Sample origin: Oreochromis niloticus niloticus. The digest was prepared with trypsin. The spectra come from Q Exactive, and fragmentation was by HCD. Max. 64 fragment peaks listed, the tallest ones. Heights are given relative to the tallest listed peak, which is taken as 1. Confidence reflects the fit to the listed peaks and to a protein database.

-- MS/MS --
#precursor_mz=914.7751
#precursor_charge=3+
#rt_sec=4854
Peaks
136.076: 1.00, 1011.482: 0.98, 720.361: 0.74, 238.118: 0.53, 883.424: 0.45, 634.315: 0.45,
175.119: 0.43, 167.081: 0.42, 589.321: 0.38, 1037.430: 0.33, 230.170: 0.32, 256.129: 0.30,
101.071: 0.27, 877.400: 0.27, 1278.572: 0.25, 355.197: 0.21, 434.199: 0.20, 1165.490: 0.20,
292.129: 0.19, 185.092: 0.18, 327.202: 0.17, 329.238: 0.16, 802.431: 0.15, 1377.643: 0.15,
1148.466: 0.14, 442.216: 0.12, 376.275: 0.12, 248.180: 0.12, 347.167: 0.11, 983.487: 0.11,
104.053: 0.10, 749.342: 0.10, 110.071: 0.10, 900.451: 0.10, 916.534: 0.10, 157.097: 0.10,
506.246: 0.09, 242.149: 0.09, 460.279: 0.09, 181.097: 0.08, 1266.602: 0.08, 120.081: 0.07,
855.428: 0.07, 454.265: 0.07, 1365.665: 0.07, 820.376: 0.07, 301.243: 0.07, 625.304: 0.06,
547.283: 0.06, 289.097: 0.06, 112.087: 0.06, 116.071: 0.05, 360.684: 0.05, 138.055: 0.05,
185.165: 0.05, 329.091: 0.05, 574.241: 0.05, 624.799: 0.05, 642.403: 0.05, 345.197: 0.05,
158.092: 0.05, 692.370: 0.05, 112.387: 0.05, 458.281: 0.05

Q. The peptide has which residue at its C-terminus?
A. Arginine [R].

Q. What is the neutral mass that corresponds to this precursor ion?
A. Multiplying (m/z − 1.00728) by 3 gives a neutral mass of 2741.303 Da.

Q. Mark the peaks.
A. y1 +R = 175.119, y3 +GD = 347.167, y4 +S = 434.199, y5 +L = 547.283, y6 +S = 634.315, y7 +D = 749.342, y8 +A = 820.376, y9 +G = 877.400, y10 +C[+57.0215] = 1037.430, y11 +Q = 1165.490, y12 +L = 1278.572, y13 +V = 1377.643, b1 +[+229.1629]-V = 329.238, b2 +M = 460.279, b3 +E = 589.321, b4 +M = 720.361, b5 +Y = 883.424, b6 +Q = 1011.482, b9 +PSA = 1266.602, b10 +V = 1365.665, y1-NH3 = 158.092, y11-NH3 = 1148.466, y11-H2O 2+ = 574.241, a1 = 301.243, a4 = 692.370, a5 = 855.428, a6 = 983.487, int(PS-CO) = 157.097, int(PS-H2O) = 167.081, int(PS) = 185.092, int(PSA-H2O) = 238.118, int(LQ) = 242.149, int(PSA) = 256.129, int(QC[+57.0215]) = 289.097, int(YQ) = 292.129, int(PSAV) = 355.197, int(PSAVV) = 454.265, immonium Q = 101.071, immonium M = 104.053, immonium R-NH3 = 112.087, immonium Y = 136.076, intact tag = 230.170

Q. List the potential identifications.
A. [+229.1629]-VMEMYQPSAVVLQC[+57.0215]GADSLSGDR, probability 99%

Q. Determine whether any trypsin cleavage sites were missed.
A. Count: 0.

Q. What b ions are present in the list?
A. b1, b2, b3, b4, b5, b6, b9 and b10.